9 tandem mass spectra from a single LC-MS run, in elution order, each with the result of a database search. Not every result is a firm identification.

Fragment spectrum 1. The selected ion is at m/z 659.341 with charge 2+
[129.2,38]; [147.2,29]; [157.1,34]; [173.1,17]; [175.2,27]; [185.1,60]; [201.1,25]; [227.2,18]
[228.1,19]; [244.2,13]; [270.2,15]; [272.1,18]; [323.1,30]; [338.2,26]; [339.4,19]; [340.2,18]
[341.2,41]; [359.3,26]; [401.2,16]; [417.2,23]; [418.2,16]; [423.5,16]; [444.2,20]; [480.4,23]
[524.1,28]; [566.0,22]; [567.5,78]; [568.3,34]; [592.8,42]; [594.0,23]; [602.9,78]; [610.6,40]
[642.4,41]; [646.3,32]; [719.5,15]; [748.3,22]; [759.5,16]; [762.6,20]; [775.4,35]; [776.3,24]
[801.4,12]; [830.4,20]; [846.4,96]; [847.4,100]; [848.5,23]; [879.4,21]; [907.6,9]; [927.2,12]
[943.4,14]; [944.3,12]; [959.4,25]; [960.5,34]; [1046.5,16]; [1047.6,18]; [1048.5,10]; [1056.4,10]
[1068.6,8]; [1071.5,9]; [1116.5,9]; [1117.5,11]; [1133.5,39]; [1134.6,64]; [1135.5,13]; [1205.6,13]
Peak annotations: 147.2 -> y(1) +K; 417.2 -> y(3) +NR; 646.3 -> y(5) +ND; 775.4 -> y(6) +E; 846.4 -> y(7) +A; 959.4 -> y(8) +I; 480.4 -> y(8)^2; 1046.5 -> y(9) +S; 1133.5 -> y(10) +S; 567.5 -> y(10)^2; 602.9 -> y(11)^2 +A; 185.1 -> b(2) +IA; 272.1 -> b(3) +S; 359.3 -> b(4) +S; 129.2 -> y(1)-H2O; 1116.5 -> y(10)-NH3; 341.2 -> b(4)-H2O; 157.1 -> a(2); 244.2 -> a(3); 444.2 -> a(5)
Matches:
1. IASSIAENDNRK (99%)
Formula: C53H92N18O21 | Peptide ends: one end was not made by the enzyme

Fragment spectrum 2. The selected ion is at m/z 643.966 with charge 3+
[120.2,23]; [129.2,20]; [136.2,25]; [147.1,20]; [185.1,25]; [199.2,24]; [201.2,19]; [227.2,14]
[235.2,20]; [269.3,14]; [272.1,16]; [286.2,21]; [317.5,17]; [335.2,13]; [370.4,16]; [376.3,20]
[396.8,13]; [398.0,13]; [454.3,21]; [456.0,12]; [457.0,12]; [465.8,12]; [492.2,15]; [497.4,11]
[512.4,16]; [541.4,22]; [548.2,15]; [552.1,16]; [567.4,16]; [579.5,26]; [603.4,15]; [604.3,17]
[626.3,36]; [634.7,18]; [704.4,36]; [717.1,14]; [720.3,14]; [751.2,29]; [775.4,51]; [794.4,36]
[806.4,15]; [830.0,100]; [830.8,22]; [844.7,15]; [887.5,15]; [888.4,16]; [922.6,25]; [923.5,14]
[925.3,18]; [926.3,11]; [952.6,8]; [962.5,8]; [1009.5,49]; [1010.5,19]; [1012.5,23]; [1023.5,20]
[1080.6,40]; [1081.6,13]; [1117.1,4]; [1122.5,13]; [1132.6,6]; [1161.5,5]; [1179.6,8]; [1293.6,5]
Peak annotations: 147.1 -> y(1) +K; 454.3 -> y(3) +H[Carbamidomethyl]I; 541.4 -> y(4) +S; 704.4 -> y(5) +Y; 775.4 -> y(6) +A; 922.6 -> y(7) +F; 1009.5 -> y(8) +S; 1080.6 -> y(9) +A; 1179.6 -> y(10) +V; 552.1 -> y(14)^3; 492.2 -> b(4); 751.2 -> b(6) +MQ; 129.2 -> y(1)-H2O; 1161.5 -> y(10)-H2O; 120.2 -> imm. F; 136.2 -> imm. Y; 923.5 -> y(7) isotope; 1010.5 -> y(8) isotope; 1081.6 -> y(9) isotope
Matches:
1. M[Oxidation]ETNMQVASFAYSH[Carbamidomethyl]IK (55%)
2. METNM[Oxidation]QVASFAYSH[Carbamidomethyl]IK (10%)
The site of the modification is ambiguous.

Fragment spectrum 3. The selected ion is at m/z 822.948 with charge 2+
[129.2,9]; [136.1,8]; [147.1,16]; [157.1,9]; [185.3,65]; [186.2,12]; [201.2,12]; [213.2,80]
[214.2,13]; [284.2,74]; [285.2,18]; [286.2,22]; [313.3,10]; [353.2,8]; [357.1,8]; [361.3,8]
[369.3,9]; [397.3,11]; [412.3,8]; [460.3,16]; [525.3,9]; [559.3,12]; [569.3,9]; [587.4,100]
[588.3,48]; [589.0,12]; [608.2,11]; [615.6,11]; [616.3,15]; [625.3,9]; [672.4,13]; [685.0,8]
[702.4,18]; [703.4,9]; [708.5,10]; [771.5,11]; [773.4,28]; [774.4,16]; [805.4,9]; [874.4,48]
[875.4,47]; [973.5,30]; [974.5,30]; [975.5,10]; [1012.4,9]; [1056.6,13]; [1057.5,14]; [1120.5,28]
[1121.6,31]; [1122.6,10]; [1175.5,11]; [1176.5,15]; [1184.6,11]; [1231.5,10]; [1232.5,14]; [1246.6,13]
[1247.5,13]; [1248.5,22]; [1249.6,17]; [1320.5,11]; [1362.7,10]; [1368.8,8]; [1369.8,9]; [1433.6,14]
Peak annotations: 147.1 -> y(1) +K; 361.3 -> y(3) +TI; 587.4 -> y(5) +PE; 702.4 -> y(6) +D; 773.4 -> y(7) +A; 874.4 -> y(8) +T; 973.5 -> y(9) +V; 1120.5 -> y(10) +M[Oxidation]; 1248.5 -> y(11) +Q; 213.2 -> b(2) +VI; 284.2 -> b(3) +A; 397.3 -> b(4) +L; 525.3 -> b(5) +Q; 672.4 -> b(6) +M[Oxidation]; 771.5 -> b(7) +V; 129.2 -> y(1)-H2O; 1368.8 -> b(13)-NH3; 185.3 -> a(2); 369.3 -> a(4); 588.3 -> y(5) isotope; 703.4 -> y(6) isotope; 774.4 -> y(7) isotope; 1249.6 -> y(11) isotope
Matches:
1. VIALQM[Oxidation]VTADPETIK (99%)
Formula: C72H125N17O24S | Peptide ends: one end was not made by the enzyme

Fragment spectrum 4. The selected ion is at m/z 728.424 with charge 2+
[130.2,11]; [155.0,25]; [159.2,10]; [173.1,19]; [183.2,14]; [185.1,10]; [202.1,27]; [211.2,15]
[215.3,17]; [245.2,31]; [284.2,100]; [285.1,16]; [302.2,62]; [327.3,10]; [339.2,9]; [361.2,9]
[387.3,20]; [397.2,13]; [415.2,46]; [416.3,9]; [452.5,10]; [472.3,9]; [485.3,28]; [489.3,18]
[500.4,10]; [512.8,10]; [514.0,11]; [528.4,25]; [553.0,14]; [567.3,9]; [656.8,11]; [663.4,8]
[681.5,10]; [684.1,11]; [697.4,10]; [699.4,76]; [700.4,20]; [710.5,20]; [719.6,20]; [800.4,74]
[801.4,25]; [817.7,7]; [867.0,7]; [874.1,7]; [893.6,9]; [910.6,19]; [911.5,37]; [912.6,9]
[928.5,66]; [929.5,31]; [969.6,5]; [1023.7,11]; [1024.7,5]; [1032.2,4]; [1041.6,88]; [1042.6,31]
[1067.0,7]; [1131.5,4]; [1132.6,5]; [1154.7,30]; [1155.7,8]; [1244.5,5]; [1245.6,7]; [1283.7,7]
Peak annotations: 361.2 -> y(3) +LTK; 489.3 -> y(4) +Q; 699.4 -> y(6) +PI; 800.4 -> y(7) +T; 928.5 -> y(8) +Q; 1041.6 -> y(9) +L; 1154.7 -> y(10) +I; 1283.7 -> y(11) +E; 173.1 -> b(2) +AT; 302.2 -> b(3) +E; 415.2 -> b(4) +I; 528.4 -> b(5) +L; 472.3 -> y(4)-NH3; 681.5 -> y(6)-H2O; 910.6 -> y(8)-H2O; 911.5 -> y(8)-NH3; 1023.7 -> y(9)-H2O; 155.0 -> b(2)-H2O; 284.2 -> b(3)-H2O; 397.2 -> b(4)-H2O; 387.3 -> a(4); 500.4 -> a(5); 719.6 -> parent-H2O^2; 416.3 -> b(4) isotope; 700.4 -> y(6) isotope; 801.4 -> y(7) isotope; 912.6 -> y(8)-NH3 isotope; 929.5 -> y(8) isotope; 1024.7 -> y(9)-H2O isotope; 1042.6 -> y(9) isotope; 1155.7 -> y(10) isotope
Matches:
1. ATEILQTPIQLTK (99%)
Formula: C65H114N16O21 | Peptide ends: one end was not made by the enzyme

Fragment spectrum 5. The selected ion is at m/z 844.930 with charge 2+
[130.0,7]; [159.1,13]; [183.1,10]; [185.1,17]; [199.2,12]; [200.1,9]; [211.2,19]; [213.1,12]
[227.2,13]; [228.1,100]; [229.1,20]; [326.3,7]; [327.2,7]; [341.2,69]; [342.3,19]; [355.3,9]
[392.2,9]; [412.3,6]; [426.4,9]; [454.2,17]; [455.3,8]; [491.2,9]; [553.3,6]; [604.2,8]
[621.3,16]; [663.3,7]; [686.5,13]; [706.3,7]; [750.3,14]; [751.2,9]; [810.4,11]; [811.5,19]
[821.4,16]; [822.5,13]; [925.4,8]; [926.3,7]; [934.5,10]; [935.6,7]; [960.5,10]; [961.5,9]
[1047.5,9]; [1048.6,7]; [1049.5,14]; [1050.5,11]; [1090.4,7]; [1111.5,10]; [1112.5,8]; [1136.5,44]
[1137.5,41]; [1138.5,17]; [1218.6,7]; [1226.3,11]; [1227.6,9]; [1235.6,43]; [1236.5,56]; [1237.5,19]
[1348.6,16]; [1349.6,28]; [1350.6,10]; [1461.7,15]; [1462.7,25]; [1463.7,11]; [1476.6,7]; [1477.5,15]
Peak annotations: 392.2 -> y(3) +NMK; 621.3 -> y(5) +ND; 750.3 -> y(6) +E; 821.4 -> y(7) +A; 934.5 -> y(8) +I; 1049.5 -> y(9) +S[Formyl]; 1136.5 -> y(10) +S; 1235.6 -> y(11) +V; 1348.6 -> y(12) +I; 1461.7 -> y(13) +L; 228.1 -> b(2) +VQ; 341.2 -> b(3) +L; 454.2 -> b(4) +I; 553.3 -> b(5) +V; 130.0 -> y(1)-NH3; 604.2 -> y(5)-NH3; 1218.6 -> y(11)-NH3; 211.2 -> b(2)-NH3; 426.4 -> a(4); 751.2 -> y(6) isotope; 935.6 -> y(8) isotope; 1050.5 -> y(9) isotope
Matches:
1. VQLIVSS[Formyl]IAENDNMK (85%)
Formula: C71H121N19O26S

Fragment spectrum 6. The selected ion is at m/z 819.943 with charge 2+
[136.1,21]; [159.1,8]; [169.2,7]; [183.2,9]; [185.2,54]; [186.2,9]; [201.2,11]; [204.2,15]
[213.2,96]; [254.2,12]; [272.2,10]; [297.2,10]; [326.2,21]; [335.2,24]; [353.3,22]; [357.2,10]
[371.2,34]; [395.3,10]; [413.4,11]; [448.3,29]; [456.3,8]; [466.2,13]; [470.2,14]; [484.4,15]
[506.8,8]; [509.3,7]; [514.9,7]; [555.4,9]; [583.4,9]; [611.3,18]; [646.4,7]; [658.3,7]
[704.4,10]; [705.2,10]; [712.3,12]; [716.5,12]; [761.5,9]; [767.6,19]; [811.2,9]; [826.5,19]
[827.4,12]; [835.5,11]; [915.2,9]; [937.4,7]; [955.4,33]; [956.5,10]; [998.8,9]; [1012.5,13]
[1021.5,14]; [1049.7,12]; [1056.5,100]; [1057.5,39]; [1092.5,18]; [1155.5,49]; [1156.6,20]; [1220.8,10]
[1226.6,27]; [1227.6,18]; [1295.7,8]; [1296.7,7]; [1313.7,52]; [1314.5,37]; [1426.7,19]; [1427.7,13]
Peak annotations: 204.2 -> y(1) +K[Carbamidomethyl]; 335.2 -> y(2) +M; 448.3 -> y(3) +L; 611.3 -> y(4) +Y; 712.3 -> y(5) +T; 826.5 -> y(6) +N; 955.4 -> y(7) +E; 1056.5 -> y(8) +T; 1155.5 -> y(9) +V; 1226.6 -> y(10) +A; 1313.7 -> y(11) +S; 1426.7 -> y(12) +L; 213.2 -> b(2) +VL; 326.2 -> b(3) +L; 413.4 -> b(4) +S; 484.4 -> b(5) +A; 583.4 -> b(6) +V; 937.4 -> y(7)-H2O; 1295.7 -> y(11)-H2O; 395.3 -> b(4)-H2O; 466.2 -> b(5)-H2O; 185.2 -> a(2); 456.3 -> a(5); 555.4 -> a(6); 811.2 -> parent-H2O^2; 136.1 -> imm. Y; 827.4 -> y(6) isotope; 956.5 -> y(7) isotope; 1057.5 -> y(8) isotope; 1156.6 -> y(9) isotope; 1227.6 -> y(10) isotope; 1314.5 -> y(11) isotope; 1427.7 -> y(12) isotope
Matches:
1. VLLSAVTENTYLMK[Carbamidomethyl] (65%)
2. VLLSAVTENTYLM[Carbamidomethyl]K (10%)
The site of the modification is ambiguous.

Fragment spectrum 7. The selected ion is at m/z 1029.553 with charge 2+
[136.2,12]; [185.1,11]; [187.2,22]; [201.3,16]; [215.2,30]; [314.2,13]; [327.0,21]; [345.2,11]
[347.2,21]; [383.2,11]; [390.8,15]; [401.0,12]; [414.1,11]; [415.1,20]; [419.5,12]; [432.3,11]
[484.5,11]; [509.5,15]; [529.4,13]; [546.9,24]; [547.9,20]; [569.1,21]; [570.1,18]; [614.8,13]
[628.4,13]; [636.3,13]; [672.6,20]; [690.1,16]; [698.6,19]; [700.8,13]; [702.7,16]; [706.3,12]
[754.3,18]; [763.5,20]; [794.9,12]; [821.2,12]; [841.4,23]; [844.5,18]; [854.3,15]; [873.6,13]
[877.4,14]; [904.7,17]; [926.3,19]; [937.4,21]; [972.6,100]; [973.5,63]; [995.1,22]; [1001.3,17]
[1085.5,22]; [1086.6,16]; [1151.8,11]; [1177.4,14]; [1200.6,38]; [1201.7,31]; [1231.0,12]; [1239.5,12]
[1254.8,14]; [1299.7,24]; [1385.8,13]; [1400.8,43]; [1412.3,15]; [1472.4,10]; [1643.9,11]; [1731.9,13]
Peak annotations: 347.2 -> y(3) +SLK; 972.6 -> y(9); 1085.5 -> y(10) +I; 1200.6 -> y(11) +D; 1299.7 -> y(12) +V; 1400.8 -> y(13) +T; 700.8 -> y(13)^2; 1643.9 -> y(15) +N[Deamidated]Q; 215.2 -> b(2) +TI; 415.1 -> b(4) +LS; 628.4 -> y(6)-H2O; 841.4 -> b(8)-NH3; 187.2 -> a(2); 1201.7 -> y(11) isotope
Matches:
1. TILSN[Deamidated]QTVDIPDNVTVSLK (55%)
2. TILSNQ[Deamidated]TVDIPDNVTVSLK (45%)
The site of the modification is ambiguous.

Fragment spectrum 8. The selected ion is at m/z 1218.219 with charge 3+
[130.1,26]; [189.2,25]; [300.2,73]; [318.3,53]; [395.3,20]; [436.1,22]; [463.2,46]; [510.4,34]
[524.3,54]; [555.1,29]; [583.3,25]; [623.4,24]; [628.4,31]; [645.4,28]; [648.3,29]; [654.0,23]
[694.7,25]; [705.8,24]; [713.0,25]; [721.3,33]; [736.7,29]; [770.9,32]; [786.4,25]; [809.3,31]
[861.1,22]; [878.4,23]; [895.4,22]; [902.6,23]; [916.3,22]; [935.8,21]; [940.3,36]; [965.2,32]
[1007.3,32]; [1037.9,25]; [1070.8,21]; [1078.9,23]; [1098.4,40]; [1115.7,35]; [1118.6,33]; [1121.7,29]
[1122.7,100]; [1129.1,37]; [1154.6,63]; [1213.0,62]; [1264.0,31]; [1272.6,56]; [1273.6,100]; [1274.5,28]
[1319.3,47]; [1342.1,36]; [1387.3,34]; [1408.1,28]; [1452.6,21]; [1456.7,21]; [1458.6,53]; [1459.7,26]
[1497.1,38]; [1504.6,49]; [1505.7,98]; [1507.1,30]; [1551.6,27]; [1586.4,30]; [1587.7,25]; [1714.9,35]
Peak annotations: 395.3 -> y(3) +YGR; 524.3 -> y(4) +E; 623.4 -> y(5) +V; 1098.4 -> y(9); 1272.6 -> y(11) +SS; 1458.6 -> y(12) +W; 1037.9 -> y(18)^2; 1504.6 -> y(28)^2; 1586.4 -> y(29)^2 +Y; 318.3 -> b(3) +SET; 300.2 -> b(3)-H2O; 463.2 -> b(4)-H2O; 895.4 -> b(8)-H2O; 189.2 -> a(2); 940.3 -> y(7) or b(18)^2; 1459.7 -> y(12) isotope
Matches:
1. SETYYPGDTIVHSAGEATSVQWSSGTWMVEYGR picked at isotope +1 (90%)
Formula: C161H231N41O55S

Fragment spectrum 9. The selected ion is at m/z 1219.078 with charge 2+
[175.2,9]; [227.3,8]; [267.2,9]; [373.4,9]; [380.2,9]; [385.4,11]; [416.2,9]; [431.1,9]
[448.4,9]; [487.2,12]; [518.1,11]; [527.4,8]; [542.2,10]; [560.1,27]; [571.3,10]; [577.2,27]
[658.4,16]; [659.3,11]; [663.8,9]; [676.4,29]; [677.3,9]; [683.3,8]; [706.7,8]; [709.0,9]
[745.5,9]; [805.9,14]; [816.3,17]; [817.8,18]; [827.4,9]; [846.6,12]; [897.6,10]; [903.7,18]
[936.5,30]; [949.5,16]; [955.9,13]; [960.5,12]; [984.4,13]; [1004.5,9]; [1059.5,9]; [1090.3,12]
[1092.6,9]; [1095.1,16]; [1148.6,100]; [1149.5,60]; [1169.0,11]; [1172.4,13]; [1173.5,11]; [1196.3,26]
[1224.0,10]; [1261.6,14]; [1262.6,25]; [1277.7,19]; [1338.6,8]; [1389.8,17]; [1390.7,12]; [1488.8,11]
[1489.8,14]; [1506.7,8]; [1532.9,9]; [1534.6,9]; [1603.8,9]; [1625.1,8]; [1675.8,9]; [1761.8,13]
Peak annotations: 175.2 -> y(1) +R; 416.2 -> y(4) +AGI; 936.5 -> y(8); 1148.6 -> y(10) +PD; 1261.6 -> y(11) +I; 1389.8 -> y(12) +Q; 1488.8 -> y(13) +V; 1603.8 -> y(14) +D; 577.2 -> b(4); 676.4 -> b(5) +V; 949.5 -> b(8) +SAD; 527.4 -> y(5)-H2O; 267.2 -> b(2)-H2O; 431.1 -> b(3)-NH3; 560.1 -> b(4)-NH3; 658.4 -> b(5)-H2O or y(6); 1761.8 -> y(16) or b(15)-H2O; 677.3 -> b(5) isotope; 1149.5 -> y(10) isotope; 1390.7 -> y(12) isotope
Matches:
1. [Acetyl]-QNYEVSADVQIPDYDLEAGIR (85%)
Formula: C106H161N27O39

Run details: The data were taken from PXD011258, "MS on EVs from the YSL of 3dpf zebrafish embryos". Taxon: Danio rerio. Embryos dissociated with collagenase I; exosomes isolated from supernatant by ultracentrifugation; GFP-trap enrichment; nanoLC C18 100 min gradient on Orbitrap Fusion, HCD with ion trap MS2. Peptides were produced with trypsin as the protease. Instrument = LTQ Orbitrap; fragmentation = HCD. Fragment m/z values are accurate only to about 0.5.